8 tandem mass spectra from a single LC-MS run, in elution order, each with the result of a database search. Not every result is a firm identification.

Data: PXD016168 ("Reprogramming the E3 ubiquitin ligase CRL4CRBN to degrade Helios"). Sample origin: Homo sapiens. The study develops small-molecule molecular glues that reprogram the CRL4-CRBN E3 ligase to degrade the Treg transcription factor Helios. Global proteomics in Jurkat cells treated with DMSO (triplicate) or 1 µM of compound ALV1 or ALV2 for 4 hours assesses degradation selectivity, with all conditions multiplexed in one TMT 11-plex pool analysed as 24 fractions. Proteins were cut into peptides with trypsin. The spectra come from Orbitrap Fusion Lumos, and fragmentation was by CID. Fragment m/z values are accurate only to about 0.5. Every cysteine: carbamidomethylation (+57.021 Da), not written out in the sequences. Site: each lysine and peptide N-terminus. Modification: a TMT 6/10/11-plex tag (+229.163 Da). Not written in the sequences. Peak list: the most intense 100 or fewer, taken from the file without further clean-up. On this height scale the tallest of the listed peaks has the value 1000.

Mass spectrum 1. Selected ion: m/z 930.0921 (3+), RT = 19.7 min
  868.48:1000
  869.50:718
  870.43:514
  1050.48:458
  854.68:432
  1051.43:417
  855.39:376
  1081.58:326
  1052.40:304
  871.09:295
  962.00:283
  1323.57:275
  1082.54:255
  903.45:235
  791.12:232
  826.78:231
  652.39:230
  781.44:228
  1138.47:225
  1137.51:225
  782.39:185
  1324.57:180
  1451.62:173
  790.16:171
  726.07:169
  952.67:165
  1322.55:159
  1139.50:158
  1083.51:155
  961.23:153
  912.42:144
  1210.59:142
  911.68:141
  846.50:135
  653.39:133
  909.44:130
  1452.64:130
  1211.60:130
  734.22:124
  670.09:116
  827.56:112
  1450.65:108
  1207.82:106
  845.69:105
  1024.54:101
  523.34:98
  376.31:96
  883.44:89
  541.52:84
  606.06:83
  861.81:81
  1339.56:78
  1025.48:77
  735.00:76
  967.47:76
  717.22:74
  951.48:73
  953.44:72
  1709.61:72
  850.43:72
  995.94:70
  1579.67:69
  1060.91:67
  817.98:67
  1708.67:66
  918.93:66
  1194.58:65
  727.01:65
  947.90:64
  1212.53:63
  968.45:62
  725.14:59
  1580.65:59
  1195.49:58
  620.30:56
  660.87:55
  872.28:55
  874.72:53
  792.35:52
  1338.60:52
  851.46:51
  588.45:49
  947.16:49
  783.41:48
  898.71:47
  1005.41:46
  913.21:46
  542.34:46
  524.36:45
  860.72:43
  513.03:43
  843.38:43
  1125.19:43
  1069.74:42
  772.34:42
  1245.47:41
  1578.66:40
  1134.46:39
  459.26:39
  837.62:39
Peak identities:
376.31  y1+ +K
523.34  y2+ +M(+15.99)
652.39  y3+ +E
781.44  y4+ +E
868.48  y5+ +S
967.47  y6+ +V
1024.54  y7+ +G
1081.58  y8+ +G
541.52  y8++
1210.59  y9+ +E
606.06  y9++
1338.60  y10+ +Q
670.09  y10++
734.22  y11++ +Q
826.78  y13++ +GQ
620.30  b4+
951.48  b7+ +GNC
1050.48  b8+ +V
1137.51  b9+ +S
1194.58  b10+ +G
1322.55  b11+ +Q
1450.65  b12+ +Q
726.07  b12++
1578.66  b13+ +Q
790.16  b13++
854.68  b14++ +E
911.68  b16++ +GG
961.23  b17++ +V
850.43  y5-H2O+
845.69  b14-H2O++
524.36  y2+ isotope
869.50  y5+ isotope
1025.48  y7+ isotope
1082.54  y8+ isotope
1195.49  b10+ isotope
1211.60  y9+ isotope
First choice: AGDM(+15.99)GNCVSGQQQEGGVSEEM(+15.99)K, probability 99%
Bond coverage: 16 of 21
Organism: Homo sapiens

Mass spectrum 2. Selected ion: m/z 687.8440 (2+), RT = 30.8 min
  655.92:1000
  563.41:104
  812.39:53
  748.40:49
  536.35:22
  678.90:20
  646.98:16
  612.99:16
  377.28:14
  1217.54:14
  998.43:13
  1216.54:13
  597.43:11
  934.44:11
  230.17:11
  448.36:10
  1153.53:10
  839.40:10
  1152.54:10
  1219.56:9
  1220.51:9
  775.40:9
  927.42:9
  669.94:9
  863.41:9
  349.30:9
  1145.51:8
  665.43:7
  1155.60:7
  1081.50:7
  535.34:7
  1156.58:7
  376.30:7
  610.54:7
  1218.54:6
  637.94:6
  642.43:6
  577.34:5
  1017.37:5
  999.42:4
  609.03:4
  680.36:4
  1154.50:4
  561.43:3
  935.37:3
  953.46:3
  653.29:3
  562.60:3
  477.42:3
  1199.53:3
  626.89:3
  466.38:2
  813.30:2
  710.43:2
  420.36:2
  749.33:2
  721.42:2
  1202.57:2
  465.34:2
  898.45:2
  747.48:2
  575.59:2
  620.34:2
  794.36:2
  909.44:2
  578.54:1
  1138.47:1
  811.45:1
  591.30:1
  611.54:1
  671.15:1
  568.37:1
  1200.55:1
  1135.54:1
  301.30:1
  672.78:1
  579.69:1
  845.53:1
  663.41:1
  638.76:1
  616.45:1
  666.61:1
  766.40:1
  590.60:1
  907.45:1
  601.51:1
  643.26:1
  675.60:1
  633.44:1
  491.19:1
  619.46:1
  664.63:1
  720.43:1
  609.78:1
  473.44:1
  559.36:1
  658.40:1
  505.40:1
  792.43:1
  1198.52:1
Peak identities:
536.35  y2+ +CK
812.39  y4+ +M(+15.99)E
563.41  b3+ +FAD
813.30  y4+ isotope
First choice: FADM(+15.99)ECK, probability 90%
Bond coverage: 2 of 6
Organism: Homo sapiens

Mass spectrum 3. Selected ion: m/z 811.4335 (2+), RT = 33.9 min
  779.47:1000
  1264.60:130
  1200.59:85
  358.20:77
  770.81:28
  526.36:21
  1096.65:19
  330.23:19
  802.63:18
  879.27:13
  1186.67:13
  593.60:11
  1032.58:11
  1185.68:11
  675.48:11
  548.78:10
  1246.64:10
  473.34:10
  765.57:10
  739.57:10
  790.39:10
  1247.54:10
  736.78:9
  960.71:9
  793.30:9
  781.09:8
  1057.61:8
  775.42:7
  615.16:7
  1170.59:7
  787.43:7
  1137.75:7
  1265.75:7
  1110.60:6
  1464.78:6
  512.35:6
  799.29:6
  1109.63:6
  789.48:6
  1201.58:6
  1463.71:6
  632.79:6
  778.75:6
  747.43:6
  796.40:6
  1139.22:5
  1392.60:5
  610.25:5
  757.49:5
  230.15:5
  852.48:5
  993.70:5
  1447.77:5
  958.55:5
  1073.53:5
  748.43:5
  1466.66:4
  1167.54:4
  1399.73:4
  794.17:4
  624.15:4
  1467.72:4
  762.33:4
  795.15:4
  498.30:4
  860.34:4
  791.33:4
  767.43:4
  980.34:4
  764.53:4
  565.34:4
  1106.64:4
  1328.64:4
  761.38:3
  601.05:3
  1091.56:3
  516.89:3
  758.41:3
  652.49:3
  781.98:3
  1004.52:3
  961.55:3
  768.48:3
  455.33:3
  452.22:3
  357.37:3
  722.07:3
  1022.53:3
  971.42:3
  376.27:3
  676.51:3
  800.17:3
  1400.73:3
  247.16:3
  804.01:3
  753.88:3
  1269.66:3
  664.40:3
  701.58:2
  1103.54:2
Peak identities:
1264.60  y11+
358.20  b1+ +Q
526.36  b3+ +PA
770.81  b5+ +PM(+15.99)
1265.75  y11+ isotope
First choice: QPAPM(+15.99)STVLYNR, probability 90%
Bond coverage: 3 of 11
Organism: Homo sapiens

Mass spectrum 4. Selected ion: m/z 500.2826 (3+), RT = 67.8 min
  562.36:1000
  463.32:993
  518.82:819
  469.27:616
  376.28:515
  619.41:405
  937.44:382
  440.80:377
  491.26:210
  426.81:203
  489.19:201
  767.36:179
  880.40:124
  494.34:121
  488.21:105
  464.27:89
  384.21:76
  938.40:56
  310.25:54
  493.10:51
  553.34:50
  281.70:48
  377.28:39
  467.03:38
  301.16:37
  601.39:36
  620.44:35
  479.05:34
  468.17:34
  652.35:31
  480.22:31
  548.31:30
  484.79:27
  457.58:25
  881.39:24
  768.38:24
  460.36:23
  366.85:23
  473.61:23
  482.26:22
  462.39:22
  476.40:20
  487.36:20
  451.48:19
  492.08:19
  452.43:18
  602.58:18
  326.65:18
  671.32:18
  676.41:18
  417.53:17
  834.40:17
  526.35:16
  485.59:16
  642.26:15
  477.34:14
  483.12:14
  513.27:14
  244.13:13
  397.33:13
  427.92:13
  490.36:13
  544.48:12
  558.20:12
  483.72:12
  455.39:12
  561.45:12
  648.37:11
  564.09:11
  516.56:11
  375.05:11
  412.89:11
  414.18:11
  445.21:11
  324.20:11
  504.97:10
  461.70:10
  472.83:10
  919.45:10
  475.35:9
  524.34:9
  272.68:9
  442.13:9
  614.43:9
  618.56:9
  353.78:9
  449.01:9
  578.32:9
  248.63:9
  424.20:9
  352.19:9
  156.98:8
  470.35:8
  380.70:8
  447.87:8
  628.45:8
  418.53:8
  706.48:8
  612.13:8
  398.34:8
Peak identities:
376.28  y1+ +K
463.32  y2+ +S
562.36  y3+ +V
281.70  y3++
619.41  y4+ +G
310.25  y4++
366.85  y5++ +I
488.21  y7++ +QD
652.35  b3+ +M(+15.99)FQ
767.36  b4+ +D
384.21  b4++
880.40  b5+ +I
440.80  b5++
937.44  b6+ +G
469.27  b6++
518.82  b7++ +V
601.39  y4-H2O+
301.16  y4-H2O++
460.36  b6-H2O++
494.34  p-H2O+++
464.27  y2+ isotope
602.58  y4-H2O+ isotope
620.44  y4+ isotope
768.38  b4+ isotope
881.39  b5+ isotope
938.40  b6+ isotope
First choice: M(+15.99)FQDIGVSK, probability 99%
Bond coverage: 7 of 8
Organism: Homo sapiens

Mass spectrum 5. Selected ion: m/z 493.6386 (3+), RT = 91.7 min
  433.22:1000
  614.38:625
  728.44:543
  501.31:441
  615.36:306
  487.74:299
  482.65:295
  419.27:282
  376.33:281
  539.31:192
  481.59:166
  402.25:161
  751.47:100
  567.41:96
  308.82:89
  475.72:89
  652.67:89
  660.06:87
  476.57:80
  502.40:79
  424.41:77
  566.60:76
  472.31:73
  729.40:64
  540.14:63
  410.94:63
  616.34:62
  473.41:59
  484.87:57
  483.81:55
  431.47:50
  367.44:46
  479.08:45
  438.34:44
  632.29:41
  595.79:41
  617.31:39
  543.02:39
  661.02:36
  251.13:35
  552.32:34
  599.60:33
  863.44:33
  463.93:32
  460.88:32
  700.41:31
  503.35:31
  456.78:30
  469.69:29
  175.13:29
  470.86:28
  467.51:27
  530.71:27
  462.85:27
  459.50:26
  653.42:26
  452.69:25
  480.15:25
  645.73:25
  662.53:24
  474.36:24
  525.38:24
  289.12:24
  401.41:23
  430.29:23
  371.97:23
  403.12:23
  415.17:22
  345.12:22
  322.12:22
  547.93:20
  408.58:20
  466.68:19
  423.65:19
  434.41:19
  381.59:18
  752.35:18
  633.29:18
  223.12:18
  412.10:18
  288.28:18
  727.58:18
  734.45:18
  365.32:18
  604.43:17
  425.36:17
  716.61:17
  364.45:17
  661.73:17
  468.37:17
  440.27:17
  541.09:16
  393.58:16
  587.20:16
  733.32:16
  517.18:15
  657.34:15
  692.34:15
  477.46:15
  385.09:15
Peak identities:
175.13  y1+ +R
289.12  y2+ +N
402.25  y3+ +L
614.38  y5+ +LV
751.47  y6+ +H
376.33  y6++
525.38  y9++ +ANL
430.29  b2+ +LS
728.44  b5+ +ANL
539.31  b8++ +HLV
652.67  b10++ +LN
433.22  b6++ or y7++
501.31  y4+ or b3+
487.74  p-H2O+++
403.12  y3+ isotope
729.40  b5+ isotope
752.35  y6+ isotope
First choice: LSANLHLVLNR, probability 99%
Bond coverage: 6 of 10
Organism: Homo sapiens

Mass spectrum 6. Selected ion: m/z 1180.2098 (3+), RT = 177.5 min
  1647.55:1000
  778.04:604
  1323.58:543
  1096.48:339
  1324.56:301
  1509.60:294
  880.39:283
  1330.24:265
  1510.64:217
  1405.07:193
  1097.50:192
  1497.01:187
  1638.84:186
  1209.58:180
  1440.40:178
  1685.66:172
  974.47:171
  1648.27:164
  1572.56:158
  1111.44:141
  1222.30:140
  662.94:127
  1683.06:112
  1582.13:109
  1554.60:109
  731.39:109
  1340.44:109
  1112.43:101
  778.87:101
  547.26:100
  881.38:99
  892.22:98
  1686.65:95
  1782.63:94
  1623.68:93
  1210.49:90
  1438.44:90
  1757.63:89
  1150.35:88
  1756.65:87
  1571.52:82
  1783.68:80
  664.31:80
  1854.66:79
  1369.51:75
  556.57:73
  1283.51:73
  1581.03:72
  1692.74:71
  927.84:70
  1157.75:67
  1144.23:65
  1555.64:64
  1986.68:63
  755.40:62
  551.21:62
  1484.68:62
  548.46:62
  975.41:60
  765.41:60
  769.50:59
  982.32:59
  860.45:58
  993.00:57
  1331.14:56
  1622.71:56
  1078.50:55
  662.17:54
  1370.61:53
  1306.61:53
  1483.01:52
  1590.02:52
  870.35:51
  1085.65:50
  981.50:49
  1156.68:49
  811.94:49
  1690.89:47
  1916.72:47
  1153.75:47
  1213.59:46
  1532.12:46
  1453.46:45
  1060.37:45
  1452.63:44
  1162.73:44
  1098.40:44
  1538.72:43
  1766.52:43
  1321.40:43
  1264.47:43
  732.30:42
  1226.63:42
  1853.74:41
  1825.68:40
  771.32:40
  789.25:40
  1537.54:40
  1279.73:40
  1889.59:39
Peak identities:
547.26  y5+
731.39  y7+ +AL
860.45  y8+ +E
974.47  y9+ +N
1111.44  y10+ +H
1226.63  y11+ +D
1323.58  y12+ +P
1452.63  y13+ +E
1509.60  y14+ +G
755.40  y14++
1622.71  y15+ +L
811.94  y15++
1782.63  y16+ +C
892.22  y16++
1853.74  y17+ +A
993.00  y18++ +M
1085.65  y20++ +NA
1222.30  y22++ +IC
1279.73  y23++ +D
1330.24  y24++ +T
1438.44  y26++ +TD
1582.13  y29++ +SSI
551.21  b3+ +FSS
664.31  b4+ +I
765.41  b5+ +T
880.39  b6+ +D
981.50  b7+ +T
1096.48  b8+ +D
1209.58  b9+ +I
1369.51  b10+ +C
1554.60  b12+ +NA
778.04  b12++
1685.66  b13+ +M
1756.65  b14+ +A
1916.72  b15+ +C
1340.44  b22++
1405.07  b23++ +E
1440.40  b24++ +A
1497.01  b25++ +L
1647.55  b28++ +SVD
1683.06  b29++ +A
1306.61  y12-NH3+
1078.50  b8-H2O+
732.30  y7+ isotope
881.38  b6+ isotope
975.41  y9+ isotope
1097.50  b8+ isotope
1112.43  y10+ isotope
1210.49  b9+ isotope
1324.56  y12+ isotope
1370.61  b10+ isotope
1453.46  y13+ isotope
1510.64  y14+ isotope
1555.64  b12+ isotope
1686.65  b13+ isotope
1757.63  b14+ isotope
1783.68  y16+ isotope
First choice: FSSITDTDICNAMACLGEPDHNEALSVDAR, probability 99%
Bond coverage: 25 of 29
Organism: Homo sapiens

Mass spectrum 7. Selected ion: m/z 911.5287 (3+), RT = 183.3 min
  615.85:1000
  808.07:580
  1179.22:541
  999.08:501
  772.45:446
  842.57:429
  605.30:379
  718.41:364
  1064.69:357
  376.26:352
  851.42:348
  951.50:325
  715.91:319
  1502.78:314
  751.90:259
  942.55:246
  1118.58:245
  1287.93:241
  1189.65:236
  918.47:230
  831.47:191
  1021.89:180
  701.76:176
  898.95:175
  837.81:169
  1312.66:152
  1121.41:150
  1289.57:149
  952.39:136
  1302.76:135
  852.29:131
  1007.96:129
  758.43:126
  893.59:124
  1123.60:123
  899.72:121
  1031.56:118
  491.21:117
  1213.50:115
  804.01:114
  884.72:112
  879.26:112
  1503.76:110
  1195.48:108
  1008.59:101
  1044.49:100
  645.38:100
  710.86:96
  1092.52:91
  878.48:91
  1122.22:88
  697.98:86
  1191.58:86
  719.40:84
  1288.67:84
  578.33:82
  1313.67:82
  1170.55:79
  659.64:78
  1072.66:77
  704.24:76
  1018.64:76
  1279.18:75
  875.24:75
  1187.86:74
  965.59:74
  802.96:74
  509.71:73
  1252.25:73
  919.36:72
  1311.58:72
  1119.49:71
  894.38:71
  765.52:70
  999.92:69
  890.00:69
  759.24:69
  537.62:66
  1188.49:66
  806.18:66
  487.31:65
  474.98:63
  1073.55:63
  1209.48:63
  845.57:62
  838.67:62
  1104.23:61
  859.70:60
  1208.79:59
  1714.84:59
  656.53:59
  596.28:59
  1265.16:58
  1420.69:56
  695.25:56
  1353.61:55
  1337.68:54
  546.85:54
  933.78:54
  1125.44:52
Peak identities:
376.26  y1+ +K
491.21  y2+ +D
605.30  y3+ +N
718.41  y4+ +L
831.47  y5+ +L
918.47  y6+ +S
1031.56  y7+ +I
1118.58  y8+ +S
1189.65  y9+ +A
1302.76  y10+ +L
1502.78  y12+ +SL
751.90  y12++
1714.84  y14+ +PD
1123.60  y17++ +SSK
487.31  b2+ +QE
1018.64  b5+ +SSK
615.85  b7++ +PD
715.91  b9++ +SL
772.45  b10++ +L
808.07  b11++ +A
851.42  b12++ +S
951.50  b14++ +IS
1007.96  b15++ +L
1064.69  b16++ +L
1121.41  b17++ +N
1179.22  b18++ +D
842.57  b12-H2O++
898.95  b13-H2O++
942.55  b14-H2O++
999.08  b15-H2O++
719.40  y4+ isotope
919.36  y6+ isotope
1119.49  y8+ isotope
1503.76  y12+ isotope
First choice: QESSKPDSLLASISLLNDK, probability 99%
Bond coverage: 13 of 18
Organism: Homo sapiens

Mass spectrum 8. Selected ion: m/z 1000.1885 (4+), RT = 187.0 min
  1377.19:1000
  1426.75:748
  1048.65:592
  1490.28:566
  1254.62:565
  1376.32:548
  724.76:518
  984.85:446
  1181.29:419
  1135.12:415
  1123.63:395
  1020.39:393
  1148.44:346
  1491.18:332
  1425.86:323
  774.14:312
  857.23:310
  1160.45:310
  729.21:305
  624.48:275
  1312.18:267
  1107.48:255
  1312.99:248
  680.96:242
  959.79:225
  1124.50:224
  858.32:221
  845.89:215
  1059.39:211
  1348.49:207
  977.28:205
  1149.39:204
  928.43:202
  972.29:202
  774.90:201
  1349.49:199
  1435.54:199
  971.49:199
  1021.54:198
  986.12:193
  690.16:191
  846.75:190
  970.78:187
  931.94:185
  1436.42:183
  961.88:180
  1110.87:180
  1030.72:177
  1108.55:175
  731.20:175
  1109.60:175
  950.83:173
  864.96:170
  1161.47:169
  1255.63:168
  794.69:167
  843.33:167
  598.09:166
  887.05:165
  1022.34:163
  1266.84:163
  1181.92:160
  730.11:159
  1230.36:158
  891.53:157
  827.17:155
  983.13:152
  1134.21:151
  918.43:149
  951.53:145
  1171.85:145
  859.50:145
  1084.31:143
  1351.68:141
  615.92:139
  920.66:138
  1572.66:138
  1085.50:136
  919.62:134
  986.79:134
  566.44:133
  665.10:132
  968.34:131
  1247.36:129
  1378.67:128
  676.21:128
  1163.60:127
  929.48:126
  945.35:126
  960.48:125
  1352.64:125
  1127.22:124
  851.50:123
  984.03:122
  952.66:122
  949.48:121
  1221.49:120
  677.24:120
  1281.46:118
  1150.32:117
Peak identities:
598.09  y4+
729.21  y5+ +M
857.23  y6+ +Q
1020.39  y7+ +Y
1148.44  y8+ +Q
1247.36  y9+ +V
960.48  b6+
1107.48  b7+ +F
1351.68  b9+ +PF
1425.86  b22++
1376.32  b21++ or y10+
730.11  y5+ isotope
1021.54  y7+ isotope
1108.55  b7+ isotope
1149.39  y8+ isotope
1352.64  b9+ isotope
First choice: LEITNCFPFPQHTEDDADFDEVQYQMEM(+15.99)M(+15.99)R, probability 50%; or LEITNCFPFPQHTEDDADFDEVQYQM(+15.99)EM(+15.99)MR, probability 20%; or LEITNCFPFPQHTEDDADFDEVQYQM(+15.99)EMM(+15.99)R, probability 20%
Positional isomers that this scan does not fully resolve.
Organism: Homo sapiens